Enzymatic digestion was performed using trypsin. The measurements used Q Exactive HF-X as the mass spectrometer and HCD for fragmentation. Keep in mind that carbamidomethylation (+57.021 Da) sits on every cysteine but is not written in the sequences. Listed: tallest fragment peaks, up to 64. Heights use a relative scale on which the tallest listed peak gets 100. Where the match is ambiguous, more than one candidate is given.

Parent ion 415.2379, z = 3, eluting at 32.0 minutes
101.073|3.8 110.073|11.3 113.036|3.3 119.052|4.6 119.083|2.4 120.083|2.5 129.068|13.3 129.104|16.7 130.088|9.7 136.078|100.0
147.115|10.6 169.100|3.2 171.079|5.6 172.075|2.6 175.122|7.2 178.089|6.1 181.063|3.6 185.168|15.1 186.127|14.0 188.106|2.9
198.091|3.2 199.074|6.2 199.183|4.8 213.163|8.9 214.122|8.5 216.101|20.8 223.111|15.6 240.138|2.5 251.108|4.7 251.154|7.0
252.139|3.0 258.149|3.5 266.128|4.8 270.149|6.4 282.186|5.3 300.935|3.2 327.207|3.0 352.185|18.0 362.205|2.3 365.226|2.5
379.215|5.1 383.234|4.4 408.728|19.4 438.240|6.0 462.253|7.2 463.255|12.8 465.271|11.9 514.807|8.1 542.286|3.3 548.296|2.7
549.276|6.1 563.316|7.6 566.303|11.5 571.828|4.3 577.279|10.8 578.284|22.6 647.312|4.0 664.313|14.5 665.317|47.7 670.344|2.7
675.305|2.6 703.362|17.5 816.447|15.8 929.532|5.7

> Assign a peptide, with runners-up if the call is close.
TNVILHQYQK
Conf.: 99%
Lower-ranked matches: none

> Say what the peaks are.
imm. Y = 136.078, b2 = 216.101, y6²⁺ = 408.728, y5²⁺ = 352.185, y5 = 703.362, y1-H2O = 129.104, y6 = 816.447, int. VI-CO = 185.168, int. NV-CO = 186.127, y7²⁺ = 465.271, y4 = 566.303, imm. H = 110.073, y1 = 147.115, y1-NH3 = 130.088, int. VI = 213.163, int. NV = 214.122, y8²⁺ = 514.807, y9-NH3²⁺ = 563.316, int. LH = 251.154, b2-NH3 = 199.074, y4-NH3 = 549.276, y3 = 438.240, y7 = 929.532, int. LHQ = 379.215, int. HQ = 266.128, y9²⁺ = 571.828, imm. Q = 101.073, y2-NH3 = 258.149, b2-H2O = 198.091, int. NVI = 327.207, a2 = 188.106

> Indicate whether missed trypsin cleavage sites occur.
No missed sites.

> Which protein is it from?
Large ribosomal subunit protein bL25 (ctc, A0A1D2L6R4, Brochothrix thermosphacta), residues 70 to 79.